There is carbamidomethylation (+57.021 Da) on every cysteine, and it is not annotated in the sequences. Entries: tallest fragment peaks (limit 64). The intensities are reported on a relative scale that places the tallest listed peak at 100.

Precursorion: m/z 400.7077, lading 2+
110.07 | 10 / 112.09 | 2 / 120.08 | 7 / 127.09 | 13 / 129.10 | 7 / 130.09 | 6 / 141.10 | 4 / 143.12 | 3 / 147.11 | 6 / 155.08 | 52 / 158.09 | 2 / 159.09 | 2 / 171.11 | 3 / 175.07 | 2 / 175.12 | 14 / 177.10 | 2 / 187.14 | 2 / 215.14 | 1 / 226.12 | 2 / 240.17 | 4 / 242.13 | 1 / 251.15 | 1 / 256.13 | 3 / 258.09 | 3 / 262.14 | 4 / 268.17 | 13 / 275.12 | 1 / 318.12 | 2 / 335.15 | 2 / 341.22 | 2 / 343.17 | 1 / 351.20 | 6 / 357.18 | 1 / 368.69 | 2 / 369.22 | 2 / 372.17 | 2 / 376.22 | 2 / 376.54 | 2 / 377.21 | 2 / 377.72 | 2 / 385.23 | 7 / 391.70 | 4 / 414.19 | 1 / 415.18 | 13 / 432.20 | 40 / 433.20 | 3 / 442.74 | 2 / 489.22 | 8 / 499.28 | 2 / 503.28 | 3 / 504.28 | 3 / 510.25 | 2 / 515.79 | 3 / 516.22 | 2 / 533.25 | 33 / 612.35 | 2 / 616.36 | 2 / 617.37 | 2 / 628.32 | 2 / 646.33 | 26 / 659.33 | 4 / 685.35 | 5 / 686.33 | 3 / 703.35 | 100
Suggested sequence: PGLTPCR
Match probability: 99%
Modified residues: only the fixed ones
Precursor mass error: -0.3 ppm
Matched intensity: 76%
Bonds covered: 6 of 6
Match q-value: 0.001
Neutral mass: 799.401 Da
Termini: one end was not made by the enzyme
Fragment assignments:
112.09	imm(R-NH3)
127.09	a2+
143.12	GL-CO internal
155.08	b2+
158.09	y1-NH3+
171.11	GL internal
175.12	y1+
187.14	LT-CO internal
215.14	LT internal
240.17	a3+
258.09	PC internal
268.17	b3+
318.12	y2-NH3+
335.15	y2+
341.22	a4+
343.17	y6-H2O++
351.20	b4-H2O+
369.22	b4+
391.70	precursor-H2O++
414.19	y3-H2O+
415.18	y3-NH3+
432.20	y3+
516.22	y4-NH3+
533.25	y4+
628.32	y5-H2O+
646.33	y5+
685.35	y6-H2O+
686.33	y6-NH3+
703.35	y6+

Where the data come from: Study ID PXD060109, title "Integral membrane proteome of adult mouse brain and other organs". The sample is from Mus musculus. Sample details: genotype: wild type; material: heart; extract: integral membrane fraction (carbonate-extracted); time: adult. The digest was prepared with trypsin.